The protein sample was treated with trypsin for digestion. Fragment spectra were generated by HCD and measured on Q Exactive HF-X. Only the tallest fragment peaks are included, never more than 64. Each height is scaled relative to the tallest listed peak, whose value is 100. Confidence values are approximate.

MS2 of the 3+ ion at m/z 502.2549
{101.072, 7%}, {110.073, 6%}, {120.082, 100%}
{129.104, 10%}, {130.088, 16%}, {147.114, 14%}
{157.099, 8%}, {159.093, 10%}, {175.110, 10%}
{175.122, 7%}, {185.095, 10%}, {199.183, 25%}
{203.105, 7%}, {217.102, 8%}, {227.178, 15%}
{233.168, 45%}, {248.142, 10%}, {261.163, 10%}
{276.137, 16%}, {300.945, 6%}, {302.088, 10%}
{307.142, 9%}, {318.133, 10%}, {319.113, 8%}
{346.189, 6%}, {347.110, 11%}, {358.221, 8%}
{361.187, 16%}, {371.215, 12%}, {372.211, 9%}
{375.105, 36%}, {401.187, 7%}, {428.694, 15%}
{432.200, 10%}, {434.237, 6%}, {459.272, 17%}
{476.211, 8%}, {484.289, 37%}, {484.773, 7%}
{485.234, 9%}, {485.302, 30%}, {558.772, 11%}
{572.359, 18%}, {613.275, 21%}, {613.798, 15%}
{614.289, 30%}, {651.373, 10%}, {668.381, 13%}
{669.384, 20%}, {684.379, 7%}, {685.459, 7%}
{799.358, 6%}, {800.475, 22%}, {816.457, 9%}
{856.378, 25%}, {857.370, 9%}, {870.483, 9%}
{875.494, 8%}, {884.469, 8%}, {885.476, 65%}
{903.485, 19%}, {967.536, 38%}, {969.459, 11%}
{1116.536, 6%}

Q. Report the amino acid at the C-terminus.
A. Arginine (R).

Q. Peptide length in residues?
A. 12 residues.

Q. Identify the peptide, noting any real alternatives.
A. LFQFLGWHN(deam)GER (prob. 99%)

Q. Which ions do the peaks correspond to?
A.
y1: 175.122
y3: 361.187
y4: 476.211
y5: 613.275
y5 2+: 307.142
y6: 799.358
y7: 856.378
y7 2+: 428.694
y8: 969.459
y8 2+: 485.234
y9: 1116.536
y9 2+: 558.772
b2: 261.163
y10-H2O 2+: 613.798
y10-NH3 2+: 614.289
b3-H2O: 371.215
a2: 233.168
imm(Q): 101.072
imm(H): 110.073
imm(F): 120.082
imm(W): 159.093

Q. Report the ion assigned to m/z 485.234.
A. m/z 485.234 = y8 2+; the last 8 residues (LGWHNGER), charge 2+.

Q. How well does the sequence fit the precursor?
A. Expected m/z 502.2492; deviation +11.3 ppm.

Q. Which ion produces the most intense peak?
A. The ion imm(F) accounts for m/z 120.082: the immonium ion of phenylalanine.

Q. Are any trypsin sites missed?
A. The peptide contains none.